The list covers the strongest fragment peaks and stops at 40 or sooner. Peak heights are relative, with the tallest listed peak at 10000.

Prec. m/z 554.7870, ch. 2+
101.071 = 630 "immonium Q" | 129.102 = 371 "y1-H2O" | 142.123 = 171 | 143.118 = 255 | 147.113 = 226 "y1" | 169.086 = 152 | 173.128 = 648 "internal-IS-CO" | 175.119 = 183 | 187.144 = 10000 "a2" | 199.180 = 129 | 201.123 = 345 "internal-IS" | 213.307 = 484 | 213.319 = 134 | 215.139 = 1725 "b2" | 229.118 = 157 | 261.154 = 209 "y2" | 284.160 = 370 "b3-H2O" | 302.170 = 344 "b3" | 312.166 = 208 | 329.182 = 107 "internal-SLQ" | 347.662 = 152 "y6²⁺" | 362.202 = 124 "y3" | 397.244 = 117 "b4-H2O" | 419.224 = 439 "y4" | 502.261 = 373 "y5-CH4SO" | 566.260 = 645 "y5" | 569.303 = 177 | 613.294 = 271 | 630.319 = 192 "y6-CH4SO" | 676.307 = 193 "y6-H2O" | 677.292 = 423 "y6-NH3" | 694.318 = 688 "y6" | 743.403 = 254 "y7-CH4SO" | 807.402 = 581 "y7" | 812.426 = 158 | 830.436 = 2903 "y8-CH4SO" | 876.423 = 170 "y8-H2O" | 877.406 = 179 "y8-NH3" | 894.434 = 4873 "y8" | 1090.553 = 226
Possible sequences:
- TISLQM[Oxidation]GTNK (99%)
Monoisotopic mass: 1107.5594 Da | Error: +0.0 ppm | Backbone bonds with an ion: 8 of 9 | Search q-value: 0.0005 | Cleavage: one end was not made by the enzyme | Residues the ladder does not order: T1-I2

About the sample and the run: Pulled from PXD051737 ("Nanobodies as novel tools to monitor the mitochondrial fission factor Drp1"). Biological source: Homo sapiens. Sample conditions: strain: U2OS; material: cell lysate pull-down (bound fraction); extract: nanotrap immunoprecipitation. The sample was digested using trypsin. Note that the instrument was Q Exactive HF. Note that fragments of known charge are reported as if singly charged.